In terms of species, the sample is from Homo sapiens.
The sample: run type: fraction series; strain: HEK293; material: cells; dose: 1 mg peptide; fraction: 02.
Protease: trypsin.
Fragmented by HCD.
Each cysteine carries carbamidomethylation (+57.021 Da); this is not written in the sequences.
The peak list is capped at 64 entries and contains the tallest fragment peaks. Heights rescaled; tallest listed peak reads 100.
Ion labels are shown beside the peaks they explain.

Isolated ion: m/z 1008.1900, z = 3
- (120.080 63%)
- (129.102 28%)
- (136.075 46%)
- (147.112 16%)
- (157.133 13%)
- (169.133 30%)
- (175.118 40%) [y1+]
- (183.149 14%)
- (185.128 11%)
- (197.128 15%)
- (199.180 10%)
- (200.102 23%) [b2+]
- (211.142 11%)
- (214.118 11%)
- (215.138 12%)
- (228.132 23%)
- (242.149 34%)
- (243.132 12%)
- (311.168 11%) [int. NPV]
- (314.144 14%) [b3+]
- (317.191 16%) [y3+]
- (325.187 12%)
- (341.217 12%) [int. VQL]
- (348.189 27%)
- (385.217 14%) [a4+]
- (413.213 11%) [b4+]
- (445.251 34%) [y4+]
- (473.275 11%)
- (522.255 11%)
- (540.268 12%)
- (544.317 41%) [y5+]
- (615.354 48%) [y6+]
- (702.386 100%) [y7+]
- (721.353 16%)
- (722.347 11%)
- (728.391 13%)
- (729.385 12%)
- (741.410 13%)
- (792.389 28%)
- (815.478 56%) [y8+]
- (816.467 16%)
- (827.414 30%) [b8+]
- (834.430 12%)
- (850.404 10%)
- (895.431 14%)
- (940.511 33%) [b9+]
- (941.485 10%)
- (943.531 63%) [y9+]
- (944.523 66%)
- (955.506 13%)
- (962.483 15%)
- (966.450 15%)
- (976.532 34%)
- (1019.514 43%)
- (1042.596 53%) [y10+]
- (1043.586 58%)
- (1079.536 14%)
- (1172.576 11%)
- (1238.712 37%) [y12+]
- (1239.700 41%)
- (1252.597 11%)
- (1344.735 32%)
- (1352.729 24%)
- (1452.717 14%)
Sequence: AQNVTLEAILQN(+0.98)ATSDNPVVQLSAVQAAR, probability 0.35 / AQNVTLEAILQ(+0.98)NATSDNPVVQLSAVQAAR, probability 0.25 / AQNVTLEAILQNATSDN(+0.98)PVVQLSAVQAAR, probability 0.25 / AQNVTLEAILQNATSDNPVVQ(+0.98)LSAVQAAR, probability 0.05
Positional isomers that this scan does not fully resolve.
Protein match: Importin subunit alpha-4 (KPNA3, O00505)
Organism: Homo sapiens